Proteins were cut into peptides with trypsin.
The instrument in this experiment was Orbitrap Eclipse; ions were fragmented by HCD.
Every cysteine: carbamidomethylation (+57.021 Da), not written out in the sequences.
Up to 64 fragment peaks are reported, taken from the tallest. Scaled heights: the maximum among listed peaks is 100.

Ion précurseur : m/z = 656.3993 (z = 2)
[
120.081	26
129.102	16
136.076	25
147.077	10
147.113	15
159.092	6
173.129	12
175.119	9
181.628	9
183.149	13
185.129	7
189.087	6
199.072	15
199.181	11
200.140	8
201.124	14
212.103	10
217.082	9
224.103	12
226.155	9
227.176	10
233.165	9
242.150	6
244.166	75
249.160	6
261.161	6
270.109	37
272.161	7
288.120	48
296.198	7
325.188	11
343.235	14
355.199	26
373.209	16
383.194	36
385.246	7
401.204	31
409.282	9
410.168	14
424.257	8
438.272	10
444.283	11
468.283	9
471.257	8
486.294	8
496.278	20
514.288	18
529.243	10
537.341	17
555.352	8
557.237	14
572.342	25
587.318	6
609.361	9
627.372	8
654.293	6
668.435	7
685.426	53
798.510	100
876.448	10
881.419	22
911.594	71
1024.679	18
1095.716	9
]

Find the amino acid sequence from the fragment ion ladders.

A precursor at m/z 656.3993 with charge 2+ means a neutral mass of 1310.784 Da.

y ladder, starting at 19.018 for water plus a proton, read from the C-terminus:
y1 147.113: +128.095 = K
y2 244.166: +97.053 = P
y3 343.235: +99.069 = V
y4 444.283: +101.048 = T
y5 572.342: +128.059 = Q
y6 685.426: +113.084 = L/I
y7 798.510: +113.084 = L/I
y8 911.594: +113.084 = L/I
y9 1024.679: +113.085 = L/I
y10 1095.716: +71.037 = A
Step from the last y ion to MH+: 216.08 = maybe D + T, or E + S; order not shown

Stepping through the b ions from the N-terminus, beginning from a proton (1.007):
b2 217.082: +216.075 = maybe D + T, or E + S; order not shown
b3 288.120: +71.038 = A
b4 401.204: +113.084 = L/I
b5 514.288: +113.084 = L/I
b6 627.372: +113.084 = L/I

Combined: <216.075>ALLLLQTVPK. These steps give only the mass of each gap. L = Leu or Ile.

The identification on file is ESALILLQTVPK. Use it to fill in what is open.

The gap of 216.075 is ES, calculated 216.075.
The peptide's calculated mass is 1310.781 Da.

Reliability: confident, 99%
Peak annotations:
129.102 → y1-H2O
147.113 → y1
173.129 → internal TV-CO
185.129 → internal AL
189.087 → a2
199.072 → b2-H2O
199.181 → internal LI-CO
201.124 → internal TV
217.082 → b2
226.155 → y2-H2O
227.176 → internal LI
242.150 → internal LQ
244.166 → y2
270.109 → b3-H2O
272.161 → internal SAL
288.120 → b3
343.235 → y3
373.209 → a4
383.194 → b4-H2O
385.246 → internal SALI
401.204 → b4
444.283 → y4
486.294 → a5
496.278 → b5-H2O
514.288 → b5
572.342 → y5
609.361 → b6-H2O
627.372 → b6
685.426 → y6
798.510 → y7
911.594 → y8
1024.679 → y9
1095.716 → y10